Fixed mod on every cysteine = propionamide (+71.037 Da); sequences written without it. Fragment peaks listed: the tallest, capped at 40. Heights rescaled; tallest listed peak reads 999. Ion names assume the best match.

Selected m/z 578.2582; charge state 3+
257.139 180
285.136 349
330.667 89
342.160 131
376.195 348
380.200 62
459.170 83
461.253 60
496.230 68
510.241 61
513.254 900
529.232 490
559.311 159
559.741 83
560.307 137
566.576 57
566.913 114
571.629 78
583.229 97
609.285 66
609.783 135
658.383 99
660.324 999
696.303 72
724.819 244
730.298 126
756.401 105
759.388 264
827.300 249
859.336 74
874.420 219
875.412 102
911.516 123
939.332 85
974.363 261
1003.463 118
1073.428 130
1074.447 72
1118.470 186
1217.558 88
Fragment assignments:
m/z 376.195: y3 +NSR
m/z 513.254: y4 +H
m/z 660.324: y5 +F
m/z 330.667: y5^2+
m/z 759.388: y6 +V
m/z 380.200: y6^2+
m/z 874.420: y7 +D
m/z 1003.463: y8 +E
m/z 1118.470: y9 +D
m/z 559.741: y9^2+
m/z 1217.558: y10 +V
m/z 609.285: y10^2+
m/z 696.303: y11^2+ +C
m/z 724.819: y12^2+ +G
m/z 529.232: y13^3+ +H
m/z 285.136: b2 +FH
m/z 342.160: b3 +G
m/z 730.298: b6 +CVD
m/z 859.336: b7 +E
m/z 974.363: b8 +D
m/z 1073.428: b9 +V
m/z 496.230: y4-NH3
m/z 257.139: a2
m/z 459.170: internal-VDED
Best candidate: FHGCVDEDVFHNSR
Assignment confidence: confident
Other candidates: none found
Mods: only the fixed ones; Precursor error: +6.0 ppm; Matched intensity: 76%; Cleavages seen: 11 of 13; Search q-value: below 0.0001; Source protein: Stonin-2 (STON2, Q8WXE9); Protein positions: 647-660; Organism: Homo sapiens; Measured neutral mass: 1731.753 Da

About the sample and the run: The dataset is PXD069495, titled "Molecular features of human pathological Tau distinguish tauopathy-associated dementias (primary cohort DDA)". Organism: Homo sapiens. Experimental condition: material: cerebral cortex; clinical group: chronic traumatic encephalopathy; extract: sarkosyl-insoluble fraction. The protease here was trypsin. Mass spectrometer: timsTOF Pro.